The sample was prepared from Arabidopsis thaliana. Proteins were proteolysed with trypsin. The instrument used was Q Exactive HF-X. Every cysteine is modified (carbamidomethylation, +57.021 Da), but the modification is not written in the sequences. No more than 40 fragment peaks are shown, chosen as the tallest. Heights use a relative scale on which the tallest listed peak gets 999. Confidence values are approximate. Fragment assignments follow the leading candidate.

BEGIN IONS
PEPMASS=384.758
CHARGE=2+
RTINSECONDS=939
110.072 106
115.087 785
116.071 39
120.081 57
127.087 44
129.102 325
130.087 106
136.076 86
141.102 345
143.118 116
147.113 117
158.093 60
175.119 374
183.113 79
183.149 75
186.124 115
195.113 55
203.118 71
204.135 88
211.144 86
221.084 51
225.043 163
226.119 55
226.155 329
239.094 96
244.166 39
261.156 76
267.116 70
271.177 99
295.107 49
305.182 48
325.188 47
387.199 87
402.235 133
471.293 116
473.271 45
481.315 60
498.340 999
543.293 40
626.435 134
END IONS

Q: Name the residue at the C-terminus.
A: R, that is, arginine.

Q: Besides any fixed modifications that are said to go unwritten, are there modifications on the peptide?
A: Negative.

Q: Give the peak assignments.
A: y1 +R = 175.119, b2 +KP = 226.155, b5 +AAL = 481.315, y1-NH3 = 158.093, y2-NH3 = 271.177

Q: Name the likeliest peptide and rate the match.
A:
1) KPAALIR (confidence 0.85)

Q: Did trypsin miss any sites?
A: No.

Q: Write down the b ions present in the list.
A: b2 and b5.

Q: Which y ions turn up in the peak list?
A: y1.